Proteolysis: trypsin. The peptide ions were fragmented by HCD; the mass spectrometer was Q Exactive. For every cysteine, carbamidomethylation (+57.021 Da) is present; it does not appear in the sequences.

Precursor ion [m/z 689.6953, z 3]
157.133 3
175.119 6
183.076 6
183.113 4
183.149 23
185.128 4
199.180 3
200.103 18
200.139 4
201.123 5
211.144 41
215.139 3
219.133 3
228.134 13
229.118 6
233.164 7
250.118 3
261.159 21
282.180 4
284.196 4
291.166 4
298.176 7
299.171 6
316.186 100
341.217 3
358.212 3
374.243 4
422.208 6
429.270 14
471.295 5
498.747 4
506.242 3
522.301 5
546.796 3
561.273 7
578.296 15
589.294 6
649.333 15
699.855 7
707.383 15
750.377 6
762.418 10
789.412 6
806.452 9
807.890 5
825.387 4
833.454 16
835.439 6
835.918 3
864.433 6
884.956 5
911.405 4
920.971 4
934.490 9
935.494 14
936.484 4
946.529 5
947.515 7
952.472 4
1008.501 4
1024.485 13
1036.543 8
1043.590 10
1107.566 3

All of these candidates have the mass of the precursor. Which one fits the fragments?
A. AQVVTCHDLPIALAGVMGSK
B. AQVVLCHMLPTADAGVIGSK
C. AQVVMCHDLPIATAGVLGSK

Pick A, AQVVTCHDLPIALAGVMGSK. Matching b and y ions: 16 for A, 7 for B and 7 for C.

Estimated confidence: near certain, 99%
Peak identities: 200.103: b2 | 833.454: y9 | 578.296: y6 | 649.333: y7 | 1024.485: b9 | 228.134: internal-AGV | 1043.590: y11 | 762.418: y8 | 934.490: y18^2+ | 561.273: b10^2+ | 422.208: y4 | 183.076: b2-NH3 | 299.171: b3 | 946.529: y10 | 522.301: y11^2+ | 884.956: y17^2+ | 291.166: y3 | 282.180: internal-PIA | 911.405: b8 | 952.472: b19-NH3^2+ | 341.217: internal-LAGV
Likely also present: LDLTEVGQLSFR (2+, m/z 689.37): 175.119: y1 | 229.118: b2 | 707.383: y6 | 806.452: y7 | 935.494: y8 | 1036.543: y9